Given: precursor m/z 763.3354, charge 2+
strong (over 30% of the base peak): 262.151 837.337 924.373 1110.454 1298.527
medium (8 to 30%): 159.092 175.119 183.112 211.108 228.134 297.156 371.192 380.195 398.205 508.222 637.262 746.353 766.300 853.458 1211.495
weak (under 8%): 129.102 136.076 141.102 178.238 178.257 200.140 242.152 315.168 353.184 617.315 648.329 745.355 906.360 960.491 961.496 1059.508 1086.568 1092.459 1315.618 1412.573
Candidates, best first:
* LNSTWSAEEMDSR, 99%
Elemental formula: C62H96N18O25S | Calculated monoisotopic mass: 1524.6515 Da | Precursor error: +3.1 ppm | Explained intensity: 78% | Bonds covered: 11 of 12 | Protein match: Pyruvate:ferredoxin oxidoreductase (Moth_0064, Q2RMD6)
Fragment assignments: 159.092 -> Imm-W; 175.119 -> y1+; 200.140 -> a2+; 211.108 -> b2-NH3+; 228.134 -> b2+; 262.151 -> y2+; 297.156 -> b3-H2O+; 315.168 -> b3+; 398.205 -> b4-H2O+; 508.222 -> y4+; 637.262 -> y5+; 766.300 -> y6+; 837.337 -> y7+; 906.360 -> y8-H2O+; 924.373 -> y8+; 1110.454 -> y9+; 1211.495 -> y10+; 1298.527 -> y11+; 1412.573 -> y12+

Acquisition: The origin of the sample is Moorella thermoacetica ATCC 39073. Recorded for this sample: strain: ATCC 39073. The proteins had been digested by trypsin. MS instrument: Orbitrap Fusion Lumos | fragmentation: HCD.